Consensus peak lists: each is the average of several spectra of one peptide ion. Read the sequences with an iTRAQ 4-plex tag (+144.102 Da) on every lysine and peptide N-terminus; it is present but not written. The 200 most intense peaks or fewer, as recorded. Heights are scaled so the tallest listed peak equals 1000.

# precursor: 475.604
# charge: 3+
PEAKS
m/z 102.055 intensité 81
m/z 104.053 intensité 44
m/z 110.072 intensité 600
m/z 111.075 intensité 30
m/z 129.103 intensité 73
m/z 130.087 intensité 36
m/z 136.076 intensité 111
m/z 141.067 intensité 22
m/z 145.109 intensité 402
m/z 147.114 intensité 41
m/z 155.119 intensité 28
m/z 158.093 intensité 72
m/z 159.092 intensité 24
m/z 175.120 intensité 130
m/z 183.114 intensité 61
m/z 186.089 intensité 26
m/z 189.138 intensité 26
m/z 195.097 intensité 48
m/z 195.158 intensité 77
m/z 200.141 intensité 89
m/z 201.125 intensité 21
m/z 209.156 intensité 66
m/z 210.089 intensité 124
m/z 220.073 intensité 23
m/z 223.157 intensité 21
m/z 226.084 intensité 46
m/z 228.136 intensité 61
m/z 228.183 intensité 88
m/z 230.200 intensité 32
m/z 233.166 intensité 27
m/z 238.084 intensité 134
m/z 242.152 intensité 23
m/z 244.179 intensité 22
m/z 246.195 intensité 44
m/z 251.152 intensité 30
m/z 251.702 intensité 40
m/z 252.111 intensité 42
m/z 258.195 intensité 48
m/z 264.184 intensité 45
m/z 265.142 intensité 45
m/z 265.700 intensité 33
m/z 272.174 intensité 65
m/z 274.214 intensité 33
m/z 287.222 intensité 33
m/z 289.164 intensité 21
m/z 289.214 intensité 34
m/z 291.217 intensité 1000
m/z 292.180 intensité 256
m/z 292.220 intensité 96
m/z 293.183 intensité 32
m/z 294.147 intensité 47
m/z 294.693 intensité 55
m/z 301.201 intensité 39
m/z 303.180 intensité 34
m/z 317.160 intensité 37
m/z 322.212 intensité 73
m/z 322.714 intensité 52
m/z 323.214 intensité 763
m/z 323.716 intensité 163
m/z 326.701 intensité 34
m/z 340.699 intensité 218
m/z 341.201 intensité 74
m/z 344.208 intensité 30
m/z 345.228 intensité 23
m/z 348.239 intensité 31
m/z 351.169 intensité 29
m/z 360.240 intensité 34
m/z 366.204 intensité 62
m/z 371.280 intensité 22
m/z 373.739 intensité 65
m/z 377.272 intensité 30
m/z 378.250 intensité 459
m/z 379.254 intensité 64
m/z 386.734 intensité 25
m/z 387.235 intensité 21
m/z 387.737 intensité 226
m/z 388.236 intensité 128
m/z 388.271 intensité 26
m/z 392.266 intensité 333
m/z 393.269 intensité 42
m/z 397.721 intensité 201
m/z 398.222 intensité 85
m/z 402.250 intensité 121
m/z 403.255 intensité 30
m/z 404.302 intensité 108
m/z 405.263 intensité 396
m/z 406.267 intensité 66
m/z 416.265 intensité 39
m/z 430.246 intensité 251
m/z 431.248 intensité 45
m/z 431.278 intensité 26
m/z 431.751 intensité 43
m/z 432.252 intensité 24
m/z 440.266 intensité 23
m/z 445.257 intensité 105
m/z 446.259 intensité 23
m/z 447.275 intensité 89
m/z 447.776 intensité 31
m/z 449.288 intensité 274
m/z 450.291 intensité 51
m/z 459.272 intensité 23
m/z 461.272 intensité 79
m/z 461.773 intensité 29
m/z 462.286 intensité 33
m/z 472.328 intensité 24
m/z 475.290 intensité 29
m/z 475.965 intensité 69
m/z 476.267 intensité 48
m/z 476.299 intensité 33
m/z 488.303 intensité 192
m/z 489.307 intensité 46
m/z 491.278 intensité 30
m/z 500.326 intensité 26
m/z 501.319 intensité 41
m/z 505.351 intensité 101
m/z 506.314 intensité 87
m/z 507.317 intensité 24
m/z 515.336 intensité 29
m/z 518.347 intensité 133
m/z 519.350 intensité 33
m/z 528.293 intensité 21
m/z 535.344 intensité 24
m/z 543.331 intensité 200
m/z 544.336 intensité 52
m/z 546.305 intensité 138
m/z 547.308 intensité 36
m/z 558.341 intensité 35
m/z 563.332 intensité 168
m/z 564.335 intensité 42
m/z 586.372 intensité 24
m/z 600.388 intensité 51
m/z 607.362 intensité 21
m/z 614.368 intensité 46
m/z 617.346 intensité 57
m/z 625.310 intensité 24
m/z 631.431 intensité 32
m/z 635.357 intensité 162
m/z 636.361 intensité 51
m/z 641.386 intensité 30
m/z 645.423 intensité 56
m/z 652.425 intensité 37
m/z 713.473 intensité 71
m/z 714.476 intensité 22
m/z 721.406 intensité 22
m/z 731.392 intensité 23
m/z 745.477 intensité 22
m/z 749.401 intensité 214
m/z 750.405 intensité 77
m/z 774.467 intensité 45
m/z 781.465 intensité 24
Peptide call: FITENLNASK, 99%
Modified residues: only the fixed ones
Formula: C58[13C]6H105N15[15N]2O19
Monoisotopic mass: 1423.7915 Da
Explained intensity: 36%
Residues the ladder does not order: none
Peak labels: imm(E) 102.055, whole tag 145.109, a1 264.184, y1 291.217, b1 292.180, y1 isotope 292.220, b1 isotope 293.183, y2-H2O 360.240, a2 377.272, y2 378.250, y2 isotope 379.254, b2 405.263, b2 isotope 406.267, y3-H2O 431.278, y3 449.288, y3 isotope 450.291, b3-H2O 488.303, b3-H2O isotope 489.307, b3 506.314, b3 isotope 507.317, y4-NH3 546.305, y4-NH3 isotope 547.308, y4 563.332, y4 isotope 564.335, a4 607.362, b4-H2O 617.346, b4 635.357, b4 isotope 636.361, a5 721.406, b5-H2O 731.392, b5 749.401, b5 isotope 750.405

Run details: organism=Plasmodium falciparum. The experiment used HCD for fragmentation.